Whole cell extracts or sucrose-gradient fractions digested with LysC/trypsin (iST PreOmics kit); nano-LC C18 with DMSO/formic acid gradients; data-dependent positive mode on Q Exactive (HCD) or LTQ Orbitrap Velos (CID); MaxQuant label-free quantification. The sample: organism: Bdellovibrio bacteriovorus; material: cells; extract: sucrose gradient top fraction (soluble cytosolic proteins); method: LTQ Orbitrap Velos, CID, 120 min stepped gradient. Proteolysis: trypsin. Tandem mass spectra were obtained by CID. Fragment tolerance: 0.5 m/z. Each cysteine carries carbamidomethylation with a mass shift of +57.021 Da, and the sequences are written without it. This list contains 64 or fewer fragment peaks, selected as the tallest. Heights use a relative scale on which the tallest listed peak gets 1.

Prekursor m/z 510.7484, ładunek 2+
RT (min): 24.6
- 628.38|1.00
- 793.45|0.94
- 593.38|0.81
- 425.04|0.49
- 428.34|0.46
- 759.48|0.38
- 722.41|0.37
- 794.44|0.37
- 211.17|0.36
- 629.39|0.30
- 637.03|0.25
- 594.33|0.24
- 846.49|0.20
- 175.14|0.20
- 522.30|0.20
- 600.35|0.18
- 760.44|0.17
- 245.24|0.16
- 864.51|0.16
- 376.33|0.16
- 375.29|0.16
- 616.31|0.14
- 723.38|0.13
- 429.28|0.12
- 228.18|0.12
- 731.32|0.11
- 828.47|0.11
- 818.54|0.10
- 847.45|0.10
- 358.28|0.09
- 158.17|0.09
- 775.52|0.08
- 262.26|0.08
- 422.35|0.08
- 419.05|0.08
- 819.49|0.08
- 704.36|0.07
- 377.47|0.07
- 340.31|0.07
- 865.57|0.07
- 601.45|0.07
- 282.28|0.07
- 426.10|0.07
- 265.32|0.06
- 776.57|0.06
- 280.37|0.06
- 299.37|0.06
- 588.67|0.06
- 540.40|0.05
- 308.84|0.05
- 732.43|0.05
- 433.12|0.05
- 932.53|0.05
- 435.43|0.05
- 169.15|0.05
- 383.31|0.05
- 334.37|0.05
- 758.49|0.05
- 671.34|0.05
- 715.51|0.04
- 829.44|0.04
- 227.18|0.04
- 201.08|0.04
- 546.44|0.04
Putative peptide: ARAEAEMSR
Conf.: confident, 99%
Elemental formula: C39H69N15O15S; Calculated mass: 1019.4818 Da; Precursor mass error: +0.4 ppm; Backbone bonds with an ion: 7 of 8; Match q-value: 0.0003; Protein: Uncharacterized protein (B9G79_05810, A0A1Z3N6P8); Location: 233-241; Precursor neutral mass: 1019.482 Da
Assigned peaks:
175.14 → y1+
262.26 → y2+
522.30 → y4+
593.38 → y5+
722.41 → y6+
793.45 → y7+
228.18 → b2+
299.37 → b3+
428.34 → b4+
628.38 → b6+
759.48 → b7+
846.49 → b8+
158.17 → y1-NH3+
245.24 → y2-NH3+
375.29 → y3-H2O+
376.33 → y3-NH3+
704.36 → y6-H2O+
775.52 → y7-H2O+
932.53 → y8-NH3+
211.17 → b2-NH3+
282.28 → b3-NH3+
828.47 → b8-H2O+
600.35 → a6+
429.28 → b4+ isotope
594.33 → y5+ isotope
629.39 → b6+ isotope
723.38 → y6+ isotope
760.44 → b7+ isotope
794.44 → y7+ isotope
847.45 → b8+ isotope